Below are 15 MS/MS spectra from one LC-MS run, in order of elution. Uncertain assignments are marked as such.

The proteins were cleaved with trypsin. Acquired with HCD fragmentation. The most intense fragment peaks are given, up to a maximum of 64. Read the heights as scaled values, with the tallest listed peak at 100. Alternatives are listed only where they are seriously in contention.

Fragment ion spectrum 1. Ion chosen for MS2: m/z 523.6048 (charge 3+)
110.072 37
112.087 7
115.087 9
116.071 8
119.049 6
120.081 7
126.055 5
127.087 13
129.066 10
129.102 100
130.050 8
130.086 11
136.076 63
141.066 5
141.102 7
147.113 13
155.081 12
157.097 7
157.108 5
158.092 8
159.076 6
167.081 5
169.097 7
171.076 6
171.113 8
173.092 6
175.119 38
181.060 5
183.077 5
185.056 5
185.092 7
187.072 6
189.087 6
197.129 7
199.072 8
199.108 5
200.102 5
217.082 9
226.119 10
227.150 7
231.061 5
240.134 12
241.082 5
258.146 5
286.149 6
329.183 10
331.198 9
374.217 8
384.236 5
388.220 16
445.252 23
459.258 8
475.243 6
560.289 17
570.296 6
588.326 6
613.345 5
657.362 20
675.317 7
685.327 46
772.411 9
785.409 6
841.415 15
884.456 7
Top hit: RVQEGDVGAPTAGPSK
Conf.: near certain
Precursor error: -1.8 ppm; Order not shown by the fragments: R1-Q3, E4-G5, P10-T11, P14-S15
Peaks accounted for: {"147.113": "y1 +K", "331.198": "y3 +PS", "388.220": "y4 +G", "459.258": "y5 +A", "657.362": "y7 +PT", "329.183": "y7²⁺", "785.409": "y9 +GA", "384.236": "b3 +RVQ", "570.296": "b5 +EG", "685.327": "b6 +D", "841.415": "b8 +VG", "129.102": "y1-H2O", "130.086": "y1-NH3", "157.097": "y3-H2O²⁺", "120.081": "b2-NH3²⁺", "226.119": "int(GAP)", "112.087": "immonium R-NH3"}

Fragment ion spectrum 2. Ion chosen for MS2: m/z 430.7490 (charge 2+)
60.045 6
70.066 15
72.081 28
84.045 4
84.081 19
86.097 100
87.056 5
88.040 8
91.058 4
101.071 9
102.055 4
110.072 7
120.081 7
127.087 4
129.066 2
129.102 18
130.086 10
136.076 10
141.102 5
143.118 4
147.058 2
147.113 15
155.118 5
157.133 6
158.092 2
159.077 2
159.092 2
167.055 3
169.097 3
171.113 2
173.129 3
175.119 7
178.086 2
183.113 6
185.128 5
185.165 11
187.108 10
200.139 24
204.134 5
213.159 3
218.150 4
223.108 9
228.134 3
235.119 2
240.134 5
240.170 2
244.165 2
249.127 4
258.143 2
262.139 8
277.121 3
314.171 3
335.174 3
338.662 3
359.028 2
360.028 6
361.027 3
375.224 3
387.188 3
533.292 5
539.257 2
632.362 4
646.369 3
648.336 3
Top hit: LVALEMGK
Conf.: likely
Peaks accounted for: {"147.113": "y1 +K", "204.134": "y2 +G", "335.174": "y3 +M", "648.336": "y6 +ALE", "213.159": "b2 +LV", "129.102": "y1-H2O", "130.086": "y1-NH3", "187.108": "y2-NH3", "185.165": "a2", "314.171": "int(ALE)", "72.081": "immonium V", "84.045": "immonium E-H2O", "84.081": "immonium K-NH3", "86.097": "immonium L/I", "102.055": "immonium E"}

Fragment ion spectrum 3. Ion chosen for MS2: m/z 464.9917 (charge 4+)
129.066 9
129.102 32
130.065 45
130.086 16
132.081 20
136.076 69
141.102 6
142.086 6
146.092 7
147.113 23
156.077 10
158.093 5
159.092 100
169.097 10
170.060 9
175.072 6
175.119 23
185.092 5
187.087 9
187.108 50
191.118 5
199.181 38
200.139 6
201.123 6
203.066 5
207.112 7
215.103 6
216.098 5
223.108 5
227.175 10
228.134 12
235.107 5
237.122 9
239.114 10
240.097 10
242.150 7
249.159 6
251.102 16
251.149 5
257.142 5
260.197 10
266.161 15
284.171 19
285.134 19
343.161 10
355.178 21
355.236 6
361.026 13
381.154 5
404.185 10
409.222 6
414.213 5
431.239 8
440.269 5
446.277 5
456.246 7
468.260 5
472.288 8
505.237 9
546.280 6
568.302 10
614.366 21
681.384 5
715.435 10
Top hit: LIQQWNETYLHFHK
Conf.: near certain
Precursor error: +0.4 ppm; Order not shown by the fragments: Q4-Y9
Peaks accounted for: {"147.113": "y1 +K", "284.171": "y2 +H", "431.239": "y3 +F", "568.302": "y4 +H", "681.384": "y5 +L", "227.175": "b2 +LI", "355.236": "b3 +Q", "129.102": "y1-H2O", "130.086": "y1-NH3", "266.161": "y2-H2O", "414.213": "y3-NH3", "199.181": "a2", "136.076": "immonium Y", "159.092": "immonium W"}

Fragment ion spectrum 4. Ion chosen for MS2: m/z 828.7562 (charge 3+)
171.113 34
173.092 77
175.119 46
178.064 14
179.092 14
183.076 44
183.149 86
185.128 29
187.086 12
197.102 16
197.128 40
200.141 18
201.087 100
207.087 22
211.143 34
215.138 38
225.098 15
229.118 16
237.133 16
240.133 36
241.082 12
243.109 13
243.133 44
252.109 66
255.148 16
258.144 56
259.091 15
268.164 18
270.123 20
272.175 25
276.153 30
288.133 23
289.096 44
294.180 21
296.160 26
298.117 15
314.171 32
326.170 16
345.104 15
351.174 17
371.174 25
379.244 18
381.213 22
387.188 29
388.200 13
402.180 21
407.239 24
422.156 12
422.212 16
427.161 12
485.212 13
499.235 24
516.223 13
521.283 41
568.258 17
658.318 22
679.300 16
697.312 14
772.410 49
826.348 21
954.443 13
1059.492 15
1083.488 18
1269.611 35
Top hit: VAVHNPYSHPLPIC(cam)QINYSFK
Conf.: very likely
Precursor error: +1.9 ppm; Order not shown by the fragments: V1-A2, V3-H4, P6-I13, C14-I16, N17-Y18, F20-K21
Peaks accounted for: {"294.180": "y2 +FK", "381.213": "y3 +S", "658.318": "y5 +NY", "1059.492": "y8 +C(cam)QI", "171.113": "b2 +VA", "407.239": "b4 +VH", "521.283": "b5 +N", "379.244": "a4"}

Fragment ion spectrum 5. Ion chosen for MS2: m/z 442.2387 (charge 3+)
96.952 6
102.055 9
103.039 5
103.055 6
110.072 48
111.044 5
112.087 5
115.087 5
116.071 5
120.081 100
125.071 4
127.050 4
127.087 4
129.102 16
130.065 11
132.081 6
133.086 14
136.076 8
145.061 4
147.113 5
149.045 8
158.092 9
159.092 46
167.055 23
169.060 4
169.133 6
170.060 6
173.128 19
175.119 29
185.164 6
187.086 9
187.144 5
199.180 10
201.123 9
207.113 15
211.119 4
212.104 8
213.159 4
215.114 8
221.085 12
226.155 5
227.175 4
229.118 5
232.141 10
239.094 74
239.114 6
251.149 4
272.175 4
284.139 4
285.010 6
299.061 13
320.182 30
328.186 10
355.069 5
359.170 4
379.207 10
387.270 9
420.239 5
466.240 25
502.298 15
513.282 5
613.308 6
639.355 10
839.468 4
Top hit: EGWISLHDVLR
Conf.: near certain
Precursor error: +0.6 ppm; Order not shown by the fragments: E1-I4, S5-L6, V9-L10
Peaks accounted for: {"175.119": "y1 +R", "387.270": "y3 +VL", "502.298": "y4 +D", "639.355": "y5 +H", "320.182": "y5²⁺", "839.468": "y7 +SL", "420.239": "y7²⁺", "158.092": "y1-NH3", "169.060": "b2-H2O", "102.055": "a1", "328.186": "int(DVL)", "110.072": "immonium H", "112.087": "immonium R-NH3", "159.092": "immonium W"}

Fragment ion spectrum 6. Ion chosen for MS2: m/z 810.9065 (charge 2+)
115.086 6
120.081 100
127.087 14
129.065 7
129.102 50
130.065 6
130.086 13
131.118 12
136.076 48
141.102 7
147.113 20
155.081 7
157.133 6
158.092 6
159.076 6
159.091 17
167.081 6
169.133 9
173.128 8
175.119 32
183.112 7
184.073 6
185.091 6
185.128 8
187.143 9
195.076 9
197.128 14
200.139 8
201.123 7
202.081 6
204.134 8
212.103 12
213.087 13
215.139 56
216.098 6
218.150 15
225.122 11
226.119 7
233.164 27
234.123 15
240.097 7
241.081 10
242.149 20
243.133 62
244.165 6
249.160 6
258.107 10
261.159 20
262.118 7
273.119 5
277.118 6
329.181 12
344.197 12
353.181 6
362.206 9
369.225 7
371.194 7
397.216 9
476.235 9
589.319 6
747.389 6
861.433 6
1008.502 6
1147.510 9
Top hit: LELQEFNSALEEAK
Conf.: near certain
Precursor error: -3.6 ppm; Order not shown by the fragments: L1-E2, L3-E5, S8-A9
Peaks accounted for: {"147.113": "y1 +K", "218.150": "y2 +A", "476.235": "y4 +EE", "589.319": "y5 +L", "747.389": "y7 +SA", "861.433": "y8 +N", "1008.502": "y9 +F", "243.133": "b2 +LE", "129.102": "y1-H2O", "130.086": "y1-NH3", "200.139": "y2-H2O", "201.123": "y2-NH3", "329.181": "y3-H2O", "225.122": "b2-H2O", "215.139": "a2", "273.119": "int(NSA)", "353.181": "int(ELQ-H2O)", "371.194": "int(ELQ)", "120.081": "immonium F"}

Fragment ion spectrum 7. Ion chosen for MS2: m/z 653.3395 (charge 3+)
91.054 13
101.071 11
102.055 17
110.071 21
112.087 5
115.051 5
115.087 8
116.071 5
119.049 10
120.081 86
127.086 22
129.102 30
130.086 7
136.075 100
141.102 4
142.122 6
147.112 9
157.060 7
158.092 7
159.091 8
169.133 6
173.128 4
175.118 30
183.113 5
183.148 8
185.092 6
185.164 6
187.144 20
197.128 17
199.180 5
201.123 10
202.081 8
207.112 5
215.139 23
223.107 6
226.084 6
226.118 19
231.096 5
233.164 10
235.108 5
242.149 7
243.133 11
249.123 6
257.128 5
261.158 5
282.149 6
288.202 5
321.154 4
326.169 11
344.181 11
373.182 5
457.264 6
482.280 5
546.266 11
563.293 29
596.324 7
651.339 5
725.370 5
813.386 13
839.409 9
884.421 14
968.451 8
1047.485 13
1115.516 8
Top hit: LTELLQNVYASYPQYR
Conf.: near certain
Precursor error: +1.1 ppm; Order not shown by the fragments: L1-T2, L5-V8, S11-Y12, P13-Y15
Peaks accounted for: {"175.118": "y1 +R", "563.293": "y4 +PQY", "282.149": "y4²⁺", "813.386": "y6 +SY", "884.421": "y7 +A", "1047.485": "y8 +Y", "215.139": "b2 +LT", "344.181": "b3 +E", "457.264": "b4 +L", "158.092": "y1-NH3", "321.154": "y2-NH3", "546.266": "y4-NH3", "197.128": "b2-H2O", "326.169": "b3-H2O", "187.144": "a2", "101.071": "immonium Q", "102.055": "immonium E", "112.087": "immonium R-NH3", "136.075": "immonium Y"}

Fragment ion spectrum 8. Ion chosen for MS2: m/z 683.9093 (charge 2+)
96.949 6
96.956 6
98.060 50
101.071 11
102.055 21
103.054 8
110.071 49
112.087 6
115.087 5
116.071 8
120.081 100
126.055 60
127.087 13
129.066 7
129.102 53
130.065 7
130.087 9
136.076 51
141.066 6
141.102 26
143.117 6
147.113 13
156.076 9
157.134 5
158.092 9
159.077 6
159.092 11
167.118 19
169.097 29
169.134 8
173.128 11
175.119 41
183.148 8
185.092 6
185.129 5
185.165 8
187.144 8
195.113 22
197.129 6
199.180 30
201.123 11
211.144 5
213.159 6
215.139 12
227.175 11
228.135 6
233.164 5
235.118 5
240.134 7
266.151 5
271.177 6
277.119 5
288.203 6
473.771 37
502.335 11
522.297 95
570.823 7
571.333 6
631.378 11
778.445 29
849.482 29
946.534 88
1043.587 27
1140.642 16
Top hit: LIPPPAFETLLR
Conf.: near certain
Precursor error: +1.5 ppm; Order not shown by the fragments: T9-L10
Peaks accounted for: {"175.119": "y1 +R", "288.203": "y2 +L", "502.335": "y4 +TL", "631.378": "y5 +E", "778.445": "y6 +F", "849.482": "y7 +A", "946.534": "y8 +P", "473.771": "y8²⁺", "1043.587": "y9 +P", "522.297": "y9²⁺", "1140.642": "y10 +P", "570.823": "y10²⁺", "227.175": "b2 +LI", "158.092": "y1-NH3", "271.177": "y2-NH3", "199.180": "a2", "141.102": "int(PA-CO)", "167.118": "int(PP-CO)", "169.097": "int(PA)", "183.148": "int(IP-CO)", "187.144": "int(TL-CO)", "195.113": "int(PP)", "197.129": "int(TL-H2O)", "211.144": "int(IP)", "215.139": "int(TL)", "266.151": "int(PPA)", "277.119": "int(FE)", "102.055": "immonium E", "112.087": "immonium R-NH3", "120.081": "immonium F"}

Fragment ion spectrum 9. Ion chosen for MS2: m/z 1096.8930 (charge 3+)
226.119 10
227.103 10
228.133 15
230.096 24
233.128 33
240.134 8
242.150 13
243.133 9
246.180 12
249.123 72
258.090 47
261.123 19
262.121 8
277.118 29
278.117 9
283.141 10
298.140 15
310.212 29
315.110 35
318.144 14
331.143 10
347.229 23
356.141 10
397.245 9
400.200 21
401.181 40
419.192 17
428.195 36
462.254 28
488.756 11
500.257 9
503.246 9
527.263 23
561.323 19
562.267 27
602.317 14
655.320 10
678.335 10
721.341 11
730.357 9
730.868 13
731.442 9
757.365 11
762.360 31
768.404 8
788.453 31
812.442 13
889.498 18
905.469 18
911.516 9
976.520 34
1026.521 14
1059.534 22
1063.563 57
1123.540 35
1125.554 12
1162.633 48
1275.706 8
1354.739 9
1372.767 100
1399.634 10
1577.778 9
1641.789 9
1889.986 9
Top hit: FEPC(cam)GLVQLHAM(ox)PYGTVPIVSSTGGLVDTVK
Conf.: very likely
Precursor error: +0.0 ppm; Order not shown by the fragments: F1-E2, P3-M12, P13-V17, G25-L26, V30-K31
Peaks accounted for: {"246.180": "y2 +VK", "347.229": "y3 +T", "462.254": "y4 +D", "561.323": "y5 +V", "731.442": "y7 +GL", "788.453": "y8 +G", "889.498": "y9 +T", "976.520": "y10 +S", "1063.563": "y11 +S", "1162.633": "y12 +V", "1275.706": "y13 +I", "1372.767": "y14 +P", "277.118": "b2 +FE", "1399.634": "b12", "1354.739": "y14-H2O", "1026.521": "b9-H2O", "249.123": "a2", "227.103": "int(EP)", "228.133": "int(VQ)", "230.096": "int(PC(cam)-CO)", "233.128": "int(PY-CO)", "242.150": "int(QL)", "258.090": "int(PC(cam))", "261.123": "int(PY)", "310.212": "int(VPI)", "315.110": "int(PC(cam)G)", "318.144": "int(PYG)", "331.143": "int(C(cam)GL)", "356.141": "int(HAM(ox))", "397.245": "int(PIVS)", "419.192": "int(PYGT)", "428.195": "int(PC(cam)GL)", "527.263": "int(PC(cam)GLV)", "655.320": "int(PC(cam)GLVQ)"}

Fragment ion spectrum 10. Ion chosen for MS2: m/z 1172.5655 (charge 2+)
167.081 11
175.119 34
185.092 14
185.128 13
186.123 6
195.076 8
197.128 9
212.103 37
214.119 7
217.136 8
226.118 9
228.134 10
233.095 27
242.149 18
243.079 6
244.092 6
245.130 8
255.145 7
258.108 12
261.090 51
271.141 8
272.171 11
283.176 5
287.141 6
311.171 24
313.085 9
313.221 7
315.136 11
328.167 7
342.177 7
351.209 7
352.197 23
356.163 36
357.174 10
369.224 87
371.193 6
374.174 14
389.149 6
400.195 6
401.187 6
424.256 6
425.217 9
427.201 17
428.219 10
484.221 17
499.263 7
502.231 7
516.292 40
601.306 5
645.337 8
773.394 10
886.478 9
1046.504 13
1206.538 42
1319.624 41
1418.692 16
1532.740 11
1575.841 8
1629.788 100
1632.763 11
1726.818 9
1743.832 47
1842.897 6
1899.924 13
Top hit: EMLAGVNPNVIC(cam)C(cam)LQEFPPR
Conf.: near certain
Precursor error: -0.4 ppm; Order not shown by the fragments: E1-M2
Peaks accounted for: {"175.119": "y1 +R", "272.171": "y2 +P", "369.224": "y3 +P", "516.292": "y4 +F", "645.337": "y5 +E", "773.394": "y6 +Q", "886.478": "y7 +L", "1046.504": "y8 +C(cam)", "1206.538": "y9 +C(cam)", "1319.624": "y10 +I", "1418.692": "y11 +V", "1532.740": "y12 +N", "1629.788": "y13 +P", "1743.832": "y14 +N", "1842.897": "y15 +V", "1899.924": "y16 +G", "261.090": "b2 +EM", "374.174": "b3 +L", "502.231": "b5 +AG", "601.306": "b6 +V", "255.145": "y2-NH3", "352.197": "y3-NH3", "499.263": "y4-NH3", "1726.818": "y14-NH3", "243.079": "b2-H2O", "356.163": "b3-H2O", "427.201": "b4-H2O", "484.221": "b5-H2O", "233.095": "a2", "185.128": "int(LA)", "186.123": "int(VN-CO)", "212.103": "int(NP)", "214.119": "int(VN)", "217.136": "int(ML-CO)", "228.134": "int(AGV)", "242.149": "int(LQ)", "245.130": "int(ML)", "258.108": "int(QE)", "271.141": "int(GVN)", "311.171": "int(VNP)", "342.177": "int(AGVN)", "371.193": "int(LQE)", "424.256": "int(PNVI)", "425.217": "int(VNPN)"}

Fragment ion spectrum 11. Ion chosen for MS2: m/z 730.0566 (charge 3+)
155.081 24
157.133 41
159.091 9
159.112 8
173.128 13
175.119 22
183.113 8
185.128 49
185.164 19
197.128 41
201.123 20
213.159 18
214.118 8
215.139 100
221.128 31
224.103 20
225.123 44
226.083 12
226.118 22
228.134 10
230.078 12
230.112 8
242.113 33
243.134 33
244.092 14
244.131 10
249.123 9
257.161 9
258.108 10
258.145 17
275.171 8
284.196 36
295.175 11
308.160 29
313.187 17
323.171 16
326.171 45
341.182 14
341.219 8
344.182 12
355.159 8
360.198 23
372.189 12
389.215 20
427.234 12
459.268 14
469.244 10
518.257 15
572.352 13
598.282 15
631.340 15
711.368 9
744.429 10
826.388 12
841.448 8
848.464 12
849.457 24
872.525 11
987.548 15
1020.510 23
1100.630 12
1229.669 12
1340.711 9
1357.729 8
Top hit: ELTFPGSVQEIDKLLENQK
Conf.: near certain
Precursor error: +2.6 ppm; Order not shown by the fragments: E1-L2, P5-V8, Q18-K19
Peaks accounted for: {"275.171": "y2 +QK", "389.215": "y3 +N", "518.257": "y4 +E", "631.340": "y5 +L", "744.429": "y6 +L", "872.525": "y7 +K", "987.548": "y8 +D", "1100.630": "y9 +I", "1229.669": "y10 +E", "1357.729": "y11 +Q", "849.457": "y15²⁺", "243.134": "b2 +EL", "344.182": "b3 +T", "257.161": "y2-H2O", "258.145": "y2-NH3", "372.189": "y3-NH3", "1340.711": "y11-NH3", "225.123": "b2-H2O", "326.171": "b3-H2O", "215.139": "a2", "224.103": "int(PGS-H2O)", "226.118": "int(GSV-H2O)", "242.113": "int(PGS)", "244.131": "int(GSV)", "341.182": "int(PGSV)", "469.244": "int(PGSVQ)", "598.282": "int(PGSVQE)"}

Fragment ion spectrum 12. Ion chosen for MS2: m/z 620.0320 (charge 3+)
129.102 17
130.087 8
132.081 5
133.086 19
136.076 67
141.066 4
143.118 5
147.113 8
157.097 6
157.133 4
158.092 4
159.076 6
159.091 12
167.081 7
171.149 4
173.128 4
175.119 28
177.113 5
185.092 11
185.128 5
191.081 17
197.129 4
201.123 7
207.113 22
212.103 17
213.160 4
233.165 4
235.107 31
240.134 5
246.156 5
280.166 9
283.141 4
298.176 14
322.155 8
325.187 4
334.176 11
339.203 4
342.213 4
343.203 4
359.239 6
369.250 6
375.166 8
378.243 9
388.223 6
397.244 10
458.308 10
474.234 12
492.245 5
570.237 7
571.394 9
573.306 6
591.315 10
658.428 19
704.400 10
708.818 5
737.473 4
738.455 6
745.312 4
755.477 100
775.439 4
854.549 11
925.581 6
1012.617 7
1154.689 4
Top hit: YAVVSAIAASAVPSLVLAR
Conf.: near certain
Precursor error: +1.0 ppm; Order not shown by the fragments: Y1-A2, V4-A6
Peaks accounted for: {"175.119": "y1 +R", "246.156": "y2 +A", "359.239": "y3 +L", "458.308": "y4 +V", "571.394": "y5 +L", "658.428": "y6 +S", "755.477": "y7 +P", "378.243": "y7²⁺", "854.549": "y8 +V", "925.581": "y9 +A", "1012.617": "y10 +S", "1154.689": "y12 +AA", "235.107": "b2 +YA", "334.176": "b3 +V", "591.315": "b6 +VSA", "704.400": "b7 +I", "775.439": "b8 +A", "158.092": "y1-NH3", "342.213": "y3-NH3", "737.473": "y7-H2O", "738.455": "y7-NH3", "573.306": "b6-H2O", "207.113": "a2", "141.066": "int(SA-H2O)", "157.097": "int(PS-CO)", "157.133": "int(AI-CO)", "159.076": "int(SA)", "167.081": "int(PS-H2O)", "173.128": "int(SL-CO)", "185.092": "int(PS)", "185.128": "int(AI)", "197.129": "int(VP)", "201.123": "int(SL)", "213.160": "int(LV)", "280.166": "int(PSL-H2O)", "298.176": "int(PSL)", "397.244": "int(VPSL)", "136.076": "immonium Y"}

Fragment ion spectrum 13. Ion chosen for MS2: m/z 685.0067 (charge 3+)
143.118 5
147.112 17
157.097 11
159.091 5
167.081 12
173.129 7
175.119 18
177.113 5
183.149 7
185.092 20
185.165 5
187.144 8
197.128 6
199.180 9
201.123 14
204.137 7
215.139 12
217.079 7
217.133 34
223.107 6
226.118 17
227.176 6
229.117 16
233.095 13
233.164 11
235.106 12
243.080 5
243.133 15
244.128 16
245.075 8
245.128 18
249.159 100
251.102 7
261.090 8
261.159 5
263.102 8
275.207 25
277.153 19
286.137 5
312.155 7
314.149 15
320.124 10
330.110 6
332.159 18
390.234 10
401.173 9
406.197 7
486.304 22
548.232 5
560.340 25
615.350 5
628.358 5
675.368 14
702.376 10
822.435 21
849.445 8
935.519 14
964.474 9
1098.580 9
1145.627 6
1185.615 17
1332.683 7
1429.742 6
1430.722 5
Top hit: YIEMSPFSYLFDGLDKK
Conf.: near certain
Precursor error: +3.3 ppm; Order not shown by the fragments: Y1-I2, M4-S5, G13-L14
Peaks accounted for: {"147.112": "y1 +K", "275.207": "y2 +K", "390.234": "y3 +D", "560.340": "y5 +GL", "675.368": "y6 +D", "822.435": "y7 +F", "935.519": "y8 +L", "1098.580": "y9 +Y", "1185.615": "y10 +S", "1332.683": "y11 +F", "1429.742": "y12 +P", "277.153": "b2 +YI", "406.197": "b3 +E", "249.159": "a2", "286.137": "int(DGL)", "314.149": "int(SPF-H2O)", "320.124": "int(FDG)", "332.159": "int(SPF)"}

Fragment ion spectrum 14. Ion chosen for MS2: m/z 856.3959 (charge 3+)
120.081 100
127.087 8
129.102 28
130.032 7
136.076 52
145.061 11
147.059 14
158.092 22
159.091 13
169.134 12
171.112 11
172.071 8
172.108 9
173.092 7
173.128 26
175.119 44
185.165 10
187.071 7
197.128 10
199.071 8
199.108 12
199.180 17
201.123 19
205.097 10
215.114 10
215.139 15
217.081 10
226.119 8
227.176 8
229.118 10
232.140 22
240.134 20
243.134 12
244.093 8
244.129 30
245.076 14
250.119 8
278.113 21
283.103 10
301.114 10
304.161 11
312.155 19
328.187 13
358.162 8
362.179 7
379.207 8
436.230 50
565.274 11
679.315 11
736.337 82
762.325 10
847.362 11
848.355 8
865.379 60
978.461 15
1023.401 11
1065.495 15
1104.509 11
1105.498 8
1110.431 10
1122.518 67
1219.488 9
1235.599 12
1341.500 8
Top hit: SGVFGSYNYDELIGSLEGNEGFGR
Conf.: near certain
Precursor error: +1.8 ppm; Order not shown by the fragments: S1-G2, F4-E11
Peaks accounted for: {"175.119": "y1 +R", "232.140": "y2 +G", "379.207": "y3 +F", "436.230": "y4 +G", "565.274": "y5 +E", "679.315": "y6 +N", "736.337": "y7 +G", "865.379": "y8 +E", "978.461": "y9 +L", "1065.495": "y10 +S", "1122.518": "y11 +G", "1235.599": "y12 +I", "145.061": "b2 +SG", "244.129": "b3 +V", "1219.488": "b11", "158.092": "y1-NH3", "215.114": "y2-NH3", "362.179": "y3-NH3", "847.362": "y8-H2O", "848.355": "y8-NH3", "1104.509": "y11-H2O", "1105.498": "y11-NH3", "226.119": "b3-H2O", "171.112": "int(IG)", "172.071": "int(GN)", "173.128": "int(SL-CO)", "187.071": "int(EG)", "199.180": "int(LI-CO)", "201.123": "int(SL)", "205.097": "int(FG)", "215.139": "int(EL-CO)", "217.081": "int(DE-CO)", "227.176": "int(LI)", "243.134": "int(EL)", "244.093": "int(NE)", "245.076": "int(DE)", "250.119": "int(YN-CO)", "278.113": "int(YN)", "283.103": "int(EGN-H2O)", "301.114": "int(EGN)", "358.162": "int(DEL)", "120.081": "immonium F", "136.076": "immonium Y"}

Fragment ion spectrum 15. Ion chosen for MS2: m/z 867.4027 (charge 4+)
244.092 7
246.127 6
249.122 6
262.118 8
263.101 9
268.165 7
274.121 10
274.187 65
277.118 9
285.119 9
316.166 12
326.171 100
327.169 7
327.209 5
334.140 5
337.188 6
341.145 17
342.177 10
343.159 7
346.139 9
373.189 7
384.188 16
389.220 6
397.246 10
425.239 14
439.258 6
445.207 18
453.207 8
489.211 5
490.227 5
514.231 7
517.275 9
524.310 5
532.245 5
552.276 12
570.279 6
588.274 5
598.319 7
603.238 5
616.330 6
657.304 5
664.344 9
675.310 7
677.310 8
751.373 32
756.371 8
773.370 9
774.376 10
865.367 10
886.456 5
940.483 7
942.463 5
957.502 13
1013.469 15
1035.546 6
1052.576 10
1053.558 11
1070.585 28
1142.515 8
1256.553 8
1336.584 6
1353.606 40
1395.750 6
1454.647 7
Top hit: SVSQC(cam)VIPAFESAFDLNFTPNEFDSFQDVR
Conf.: very likely
Precursor error: -0.2 ppm; Order not shown by the fragments: S1-I7, P8-A9, F10-F18, F23-D24, V29-R30
Peaks accounted for: {"274.187": "y2 +VR", "389.220": "y3 +D", "517.275": "y4 +Q", "664.344": "y5 +F", "751.373": "y6 +S", "1013.469": "y8 +FD", "1142.515": "y9 +E", "1256.553": "y10 +N", "1353.606": "y11 +P", "677.310": "y11²⁺", "1454.647": "y12 +T", "774.376": "b7", "942.463": "b9 +PA", "1336.584": "y11-NH3", "384.188": "b4-H2O", "756.371": "b7-H2O", "316.166": "int(PAF)", "334.140": "int(AFD)", "341.145": "int(PNE)", "343.159": "int(DLN)", "373.189": "int(C(cam)VI)", "445.207": "int(PAFE)", "490.227": "int(FDLN)", "603.238": "int(PNEFD)"}